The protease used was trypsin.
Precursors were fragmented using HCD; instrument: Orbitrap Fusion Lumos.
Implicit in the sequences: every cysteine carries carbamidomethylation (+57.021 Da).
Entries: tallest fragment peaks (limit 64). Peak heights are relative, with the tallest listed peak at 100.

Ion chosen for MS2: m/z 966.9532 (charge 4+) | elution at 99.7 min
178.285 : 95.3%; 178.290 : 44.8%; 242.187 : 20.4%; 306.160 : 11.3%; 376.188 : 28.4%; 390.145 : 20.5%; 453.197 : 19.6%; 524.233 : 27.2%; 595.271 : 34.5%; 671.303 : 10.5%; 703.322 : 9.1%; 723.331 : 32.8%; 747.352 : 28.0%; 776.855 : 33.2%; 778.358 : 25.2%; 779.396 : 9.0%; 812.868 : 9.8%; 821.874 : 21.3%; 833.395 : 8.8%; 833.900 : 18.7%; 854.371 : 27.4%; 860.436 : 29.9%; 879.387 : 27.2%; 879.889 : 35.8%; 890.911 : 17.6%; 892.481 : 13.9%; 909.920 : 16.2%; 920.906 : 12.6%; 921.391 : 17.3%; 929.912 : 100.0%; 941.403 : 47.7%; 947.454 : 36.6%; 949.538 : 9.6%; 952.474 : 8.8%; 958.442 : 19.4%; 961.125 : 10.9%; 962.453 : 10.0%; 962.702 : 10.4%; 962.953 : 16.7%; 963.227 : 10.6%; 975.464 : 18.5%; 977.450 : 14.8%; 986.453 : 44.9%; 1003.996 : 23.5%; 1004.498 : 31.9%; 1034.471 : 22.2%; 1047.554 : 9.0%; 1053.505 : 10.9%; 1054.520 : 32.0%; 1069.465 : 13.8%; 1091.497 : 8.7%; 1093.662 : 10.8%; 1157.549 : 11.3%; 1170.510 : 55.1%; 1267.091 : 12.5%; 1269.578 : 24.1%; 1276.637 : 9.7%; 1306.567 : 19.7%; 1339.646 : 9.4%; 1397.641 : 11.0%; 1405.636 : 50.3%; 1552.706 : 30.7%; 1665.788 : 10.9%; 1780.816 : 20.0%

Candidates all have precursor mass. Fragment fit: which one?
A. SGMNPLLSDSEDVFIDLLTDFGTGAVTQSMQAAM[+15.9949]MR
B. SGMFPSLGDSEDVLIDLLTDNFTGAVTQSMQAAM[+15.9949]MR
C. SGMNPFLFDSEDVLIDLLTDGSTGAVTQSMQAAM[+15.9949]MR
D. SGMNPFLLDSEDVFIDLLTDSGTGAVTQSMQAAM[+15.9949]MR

Answer: D
How many b and y ions does each candidate match? 13 for A, 11 for B, 20 for C and 25 for D.

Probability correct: 0.90
Runners-up: SGMNPFLLDSEDVFIDLLTDSGTGAVTQSMQAAMM[+15.9949]R (prob. 0.10)
Annotated peaks (best match):
- y2, 306.160
- FID internal, 376.188
- b4, 390.145
- y3, 453.197
- y4, 524.233
- y5, 595.271
- y6, 723.331
- b7, 747.352
- y15^2, 778.358
- y16-18^2, 812.868
- y16^2, 821.874
- y7, 854.371
- b8, 860.436
- y17^2, 879.387
- y17^2 isotope, 879.889
- y18-18^2, 920.906
- y18-17^2, 921.391
- y18^2, 929.912
- y8, 941.403
- b9-17, 958.442
- p-18^4, 962.453
- p-17^4, 962.702
- p-17^4 isotope, 962.953
- b9, 975.464
- y19-18^2, 977.450
- y19^2, 986.453
- y9, 1069.465
- y21-18^2, 1091.497
- y10, 1170.510
- y11, 1269.578
- b12, 1306.567
- y13, 1397.641
- b13, 1405.636
- b14, 1552.706
- b15, 1665.788
- b16, 1780.816